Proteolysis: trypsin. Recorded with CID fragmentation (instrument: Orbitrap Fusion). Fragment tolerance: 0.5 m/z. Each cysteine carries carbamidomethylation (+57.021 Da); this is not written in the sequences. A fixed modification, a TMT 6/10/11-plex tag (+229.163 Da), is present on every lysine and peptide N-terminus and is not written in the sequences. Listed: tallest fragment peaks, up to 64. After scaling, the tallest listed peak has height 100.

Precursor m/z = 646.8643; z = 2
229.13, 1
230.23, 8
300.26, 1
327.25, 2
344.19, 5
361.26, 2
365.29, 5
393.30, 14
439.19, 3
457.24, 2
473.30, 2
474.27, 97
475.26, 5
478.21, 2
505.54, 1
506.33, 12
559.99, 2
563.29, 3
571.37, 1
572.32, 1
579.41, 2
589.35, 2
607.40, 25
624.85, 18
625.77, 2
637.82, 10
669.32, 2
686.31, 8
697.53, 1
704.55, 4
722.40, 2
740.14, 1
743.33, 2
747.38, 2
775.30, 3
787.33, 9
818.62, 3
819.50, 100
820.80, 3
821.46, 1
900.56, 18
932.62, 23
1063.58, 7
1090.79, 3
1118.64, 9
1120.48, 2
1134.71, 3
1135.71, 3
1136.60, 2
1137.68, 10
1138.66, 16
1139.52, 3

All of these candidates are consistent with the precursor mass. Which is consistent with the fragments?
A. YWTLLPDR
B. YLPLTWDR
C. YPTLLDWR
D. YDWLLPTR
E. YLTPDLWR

E (YLTPDLWR). How many b and y ions does each candidate match? 4 for A, 5 for B, 7 for C, 4 for D and 13 for E.

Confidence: 0.99
Ions assigned:
361.26 → y2
474.27 → y3
686.31 → y5
787.33 → y6
900.56 → y7
393.30 → b1
506.33 → b2
607.40 → b3
704.55 → b4
819.50 → b5
932.62 → b6
1118.64 → b7
344.19 → y2-NH3
457.24 → y3-NH3
571.37 → y4-H2O
365.29 → a1
579.41 → a3
637.82 → precursor-H2O 2+
475.26 → y3 13C